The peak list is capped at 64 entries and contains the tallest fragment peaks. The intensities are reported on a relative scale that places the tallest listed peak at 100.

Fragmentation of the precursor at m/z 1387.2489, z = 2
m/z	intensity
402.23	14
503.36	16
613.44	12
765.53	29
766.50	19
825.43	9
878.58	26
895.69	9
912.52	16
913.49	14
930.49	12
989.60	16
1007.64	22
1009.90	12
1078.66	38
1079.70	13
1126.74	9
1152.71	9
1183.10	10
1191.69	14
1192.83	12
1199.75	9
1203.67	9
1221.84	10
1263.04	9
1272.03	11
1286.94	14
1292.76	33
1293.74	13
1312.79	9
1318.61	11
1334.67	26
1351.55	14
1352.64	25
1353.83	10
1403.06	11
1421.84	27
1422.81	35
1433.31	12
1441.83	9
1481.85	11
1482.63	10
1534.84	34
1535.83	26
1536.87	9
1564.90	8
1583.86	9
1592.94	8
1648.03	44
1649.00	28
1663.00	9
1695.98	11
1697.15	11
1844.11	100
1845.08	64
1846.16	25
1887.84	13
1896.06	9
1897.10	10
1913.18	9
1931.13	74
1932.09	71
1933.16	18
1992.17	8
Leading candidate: NVQTGLTESPVLLETLAEIFDTPASK
Chance of being right: 99%
Modified residues: none
Chemical formula: C123H201N29O43
Cleavages seen: 14 of 25
Protein: Dystonin (Dst, Q91ZU6)
Order not shown by the fragments: N1-L6, T7-E8, P10-V11, F20-D21, P23-K26
Fragment annotation:
m/z 1844.11: y17
m/z 1931.13: y18
m/z 1932.09: y18 iso1
m/z 1845.08: y17 iso1
m/z 1648.03: y15
m/z 1078.66: y10
m/z 1534.84: y14
m/z 1292.76: y12
m/z 765.53: y7
m/z 1649.00: y15 iso1
m/z 1421.84: y13
m/z 878.58: y8
m/z 1535.83: y14 iso1
m/z 1007.64: y9
m/z 766.50: y7 iso1
m/z 503.36: y5
m/z 912.52: b9-H2O
m/z 989.60: y9-H2O
m/z 1191.69: y11
m/z 402.23: y4
m/z 1079.70: y10 iso1
m/z 1293.74: y12 iso1
m/z 1192.83: y11 iso1
m/z 930.49: b9
m/z 613.44: b6
m/z 1695.98: b16
m/z 1697.15: b16 iso1
m/z 1481.85: b14
m/z 1897.10: b18 iso1
m/z 1221.84: b12-H2O
m/z 1126.74: b11
m/z 1913.18: y18-H2O
m/z 1896.06: b18
m/z 825.43: b8-H2O
m/z 1992.17: b19-NH3
m/z 1564.90: b15-H2O

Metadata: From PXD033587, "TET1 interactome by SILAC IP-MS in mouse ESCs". The analysed material came from Mus musculus. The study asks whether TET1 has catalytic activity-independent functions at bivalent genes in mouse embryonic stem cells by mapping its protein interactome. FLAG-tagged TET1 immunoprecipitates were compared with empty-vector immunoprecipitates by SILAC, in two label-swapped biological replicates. The sample: material: embryonic stem cells; silac mix: empty vector IP (light) vs Tet1 FLAG IP (heavy). The digesting enzyme was trypsin. Data were collected with CID fragmentation on LTQ Orbitrap Velos. MS2 resolution: low (0.5 m/z tolerance).